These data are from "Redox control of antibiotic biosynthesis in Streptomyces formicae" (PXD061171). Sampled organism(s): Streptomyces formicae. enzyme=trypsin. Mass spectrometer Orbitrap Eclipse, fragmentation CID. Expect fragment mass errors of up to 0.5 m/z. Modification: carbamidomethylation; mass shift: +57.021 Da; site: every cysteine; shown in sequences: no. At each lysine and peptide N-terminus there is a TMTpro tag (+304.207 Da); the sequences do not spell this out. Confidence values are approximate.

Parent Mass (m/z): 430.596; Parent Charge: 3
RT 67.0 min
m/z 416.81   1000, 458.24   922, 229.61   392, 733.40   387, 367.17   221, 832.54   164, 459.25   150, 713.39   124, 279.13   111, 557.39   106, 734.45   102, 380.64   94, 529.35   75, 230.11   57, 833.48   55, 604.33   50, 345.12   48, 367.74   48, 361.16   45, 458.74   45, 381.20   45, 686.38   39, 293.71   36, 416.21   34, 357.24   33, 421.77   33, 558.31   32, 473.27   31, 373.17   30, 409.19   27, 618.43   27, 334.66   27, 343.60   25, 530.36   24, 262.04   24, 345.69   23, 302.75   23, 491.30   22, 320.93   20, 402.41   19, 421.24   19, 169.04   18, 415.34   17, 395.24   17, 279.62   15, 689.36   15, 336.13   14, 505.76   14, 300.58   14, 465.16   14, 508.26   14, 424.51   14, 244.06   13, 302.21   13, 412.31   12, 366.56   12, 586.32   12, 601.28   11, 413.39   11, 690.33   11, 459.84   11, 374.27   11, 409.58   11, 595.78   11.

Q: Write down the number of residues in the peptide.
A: 9 residues long.

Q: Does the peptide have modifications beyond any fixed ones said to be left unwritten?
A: No, none.

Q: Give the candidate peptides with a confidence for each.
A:
1. VSLEVPVSR: firm

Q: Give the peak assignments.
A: y4++ (229.61), y2 (262.04), y5++ (279.13), y6++ (343.60), y3 (361.16), b4++ (367.17), b5++ (416.81), y4 (458.24), b2-H2O (473.27), b2 (491.30), y5 (557.39), b3 (604.33), y6 (686.38), b4 (733.40), b4 M+1 (734.45), b5 (832.54), b5 M+1 (833.48)

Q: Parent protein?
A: Zinc protease (KY5_5974, A0A291QHB9), residues 110 to 118; number of other genes with the same peptide: 1.

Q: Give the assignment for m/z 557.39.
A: At m/z 557.39 the ion is y5, which denotes the last 5 residues (VPVSR), charge 1+.